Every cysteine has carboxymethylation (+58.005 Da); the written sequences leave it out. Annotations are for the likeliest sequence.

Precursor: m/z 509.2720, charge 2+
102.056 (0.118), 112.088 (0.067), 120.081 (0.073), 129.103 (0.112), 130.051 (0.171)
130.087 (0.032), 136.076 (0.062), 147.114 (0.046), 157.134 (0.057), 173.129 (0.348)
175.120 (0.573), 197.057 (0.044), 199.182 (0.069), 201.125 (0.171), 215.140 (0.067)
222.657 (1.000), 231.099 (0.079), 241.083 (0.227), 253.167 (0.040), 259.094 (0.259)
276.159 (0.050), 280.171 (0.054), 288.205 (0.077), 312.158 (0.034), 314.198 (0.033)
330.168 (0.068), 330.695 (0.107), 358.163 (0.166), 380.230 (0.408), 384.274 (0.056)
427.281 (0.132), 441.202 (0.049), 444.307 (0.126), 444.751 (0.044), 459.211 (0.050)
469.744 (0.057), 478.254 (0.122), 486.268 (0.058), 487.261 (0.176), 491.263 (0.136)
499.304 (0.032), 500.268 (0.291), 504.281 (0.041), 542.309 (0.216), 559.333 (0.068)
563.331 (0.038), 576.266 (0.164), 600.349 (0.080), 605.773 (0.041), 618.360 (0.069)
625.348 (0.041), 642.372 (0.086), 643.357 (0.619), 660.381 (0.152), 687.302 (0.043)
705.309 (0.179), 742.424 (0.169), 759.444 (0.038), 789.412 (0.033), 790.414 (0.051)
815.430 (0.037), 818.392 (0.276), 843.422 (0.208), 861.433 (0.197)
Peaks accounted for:
y1: 175.12
y3: 444.31
y4: 559.33
y4 2+: 280.17
y5: 660.38
y5 2+: 330.70
y6: 759.44
y6 2+: 380.23
y7 2+: 444.75
b1: 130.05
b2: 259.09
b3: 358.16
b4: 459.21
b7: 843.42
y2-NH3: 314.20
y3-NH3: 427.28
y4-NH3: 542.31
y5-H2O: 642.37
y5-NH3: 643.36
y6-NH3: 742.42
b2-H2O: 241.08
b4-H2O: 441.20
a1: 102.06
a2: 231.10
a3: 330.17
a7: 815.43
p-H2O 2+: 500.27
int. VT-CO: 173.13
int. VT: 201.13
int. TDLR: 486.27
immonium R-NH3: 112.09
Shortlist:
* (+27.99)-TEVTDLRR | 0.85
Chemical formula: C41H72N14O16
Theoretical neutral mass: 1016.5251 Da
Precursor error: +4.3 ppm
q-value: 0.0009

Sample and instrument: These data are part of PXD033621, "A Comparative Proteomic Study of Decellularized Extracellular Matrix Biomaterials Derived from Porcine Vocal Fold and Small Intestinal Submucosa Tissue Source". Taxonomy: Sus scrofa. Enzymatic digestion was performed using trypsin. The data come from Orbitrap Fusion.